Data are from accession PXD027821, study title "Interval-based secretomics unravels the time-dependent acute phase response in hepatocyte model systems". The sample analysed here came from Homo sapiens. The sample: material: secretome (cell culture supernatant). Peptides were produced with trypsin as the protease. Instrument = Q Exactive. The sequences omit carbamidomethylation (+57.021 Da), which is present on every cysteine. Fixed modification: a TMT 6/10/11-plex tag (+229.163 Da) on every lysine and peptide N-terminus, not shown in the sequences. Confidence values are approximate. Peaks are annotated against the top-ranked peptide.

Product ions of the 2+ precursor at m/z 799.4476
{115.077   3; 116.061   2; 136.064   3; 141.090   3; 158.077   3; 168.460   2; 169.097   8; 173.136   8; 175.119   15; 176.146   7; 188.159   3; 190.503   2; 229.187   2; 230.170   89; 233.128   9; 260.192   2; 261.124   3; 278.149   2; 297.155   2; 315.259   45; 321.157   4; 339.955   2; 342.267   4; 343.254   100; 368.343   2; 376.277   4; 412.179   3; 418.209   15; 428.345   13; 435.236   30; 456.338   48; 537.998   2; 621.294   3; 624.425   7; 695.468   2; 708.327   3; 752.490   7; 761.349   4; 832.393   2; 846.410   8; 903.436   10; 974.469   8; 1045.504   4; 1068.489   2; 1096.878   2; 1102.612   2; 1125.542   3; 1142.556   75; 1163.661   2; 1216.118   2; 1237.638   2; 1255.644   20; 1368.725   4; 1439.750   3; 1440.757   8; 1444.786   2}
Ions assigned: 175.119 -> y(1), 435.236 -> y(3), 621.294 -> y(5), 846.410 -> y(8), 903.436 -> y(9), 974.469 -> y(10), 1045.504 -> y(11), 1142.556 -> y(12), 1255.644 -> y(13), 343.254 -> b(1), 456.338 -> b(2), 624.425 -> b(4), 695.468 -> b(5), 752.490 -> b(6), 1163.661 -> b(11), 321.157 -> y(2)-NH3, 418.209 -> y(3)-NH3, 1125.542 -> y(12)-NH3, 1237.638 -> y(13)-H2O, 315.259 -> a(1), 428.345 -> a(2), 169.097 -> internal-PA, 233.128 -> internal-PY-CO, 261.124 -> internal-PY, 297.155 -> internal-PAAG, 412.179 -> internal-PAGGE, 230.170 -> tag ion
Candidate: LLPAAGPAGGEPYR (0.99)
PTMs: only the fixed ones
Error: -1.3 ppm
Explained intensity: 85%
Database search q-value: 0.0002
Protein match: Nibrin (NBN, O60934)
Observed mass: 1596.881 Da
Stretches of unproven order: P7-G9, G10-E11, P12-Y13